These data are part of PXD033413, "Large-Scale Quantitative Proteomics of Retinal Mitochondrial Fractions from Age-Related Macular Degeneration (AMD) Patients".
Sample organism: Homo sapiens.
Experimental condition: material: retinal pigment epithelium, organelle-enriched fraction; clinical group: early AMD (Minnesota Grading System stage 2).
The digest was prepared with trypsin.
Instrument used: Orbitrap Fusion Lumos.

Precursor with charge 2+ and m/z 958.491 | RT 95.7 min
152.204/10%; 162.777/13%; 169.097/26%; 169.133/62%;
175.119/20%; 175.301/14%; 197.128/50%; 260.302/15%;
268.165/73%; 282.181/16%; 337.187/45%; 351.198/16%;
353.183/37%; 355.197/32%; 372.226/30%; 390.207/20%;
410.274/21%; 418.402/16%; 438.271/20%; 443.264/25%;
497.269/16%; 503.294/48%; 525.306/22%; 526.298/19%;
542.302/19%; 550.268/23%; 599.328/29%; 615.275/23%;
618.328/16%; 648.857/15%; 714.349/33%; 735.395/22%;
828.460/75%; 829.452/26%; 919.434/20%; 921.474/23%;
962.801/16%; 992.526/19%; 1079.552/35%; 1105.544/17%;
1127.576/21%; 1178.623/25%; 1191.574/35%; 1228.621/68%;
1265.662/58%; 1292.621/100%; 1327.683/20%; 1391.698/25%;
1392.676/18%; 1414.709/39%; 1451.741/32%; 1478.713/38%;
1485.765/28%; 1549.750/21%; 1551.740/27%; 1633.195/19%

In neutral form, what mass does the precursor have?
Evaluating 2 × (m/z − 1.00728) gives 1914.967 Da.

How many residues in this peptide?
It has 19 residues.

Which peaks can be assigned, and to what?
y(1) = 175.119, b(3) = 268.165, internal PVAS = 355.197, y(4) = 390.207, a(5) = 410.274, b(5) = 438.271, y(5) = 503.294, b(6) = 525.306, y(6) = 618.328, y(8) = 828.460, y(18)-NH3^2 = 921.474, y(11)-CH4SO = 1127.576, y(11) = 1191.574, y(12)-CH4SO = 1228.621, y(12) = 1292.621, y(13)-CH4SO = 1327.683, y(13) = 1391.698, y(14)-CH4SO = 1414.709, y(14) = 1478.713, y(15) = 1549.750

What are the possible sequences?
GLPVASVTSM[Oxidation]EPLDLSGAR 0.99

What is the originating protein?
Retinal guanylyl cyclase 1 (GUCY2D, Q02846), residues 209 to 227.

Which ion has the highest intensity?
The signal at m/z 1292.621 corresponds to y(12), namely the last 12 residues (TSMEPLDLSGAR), charge 1+.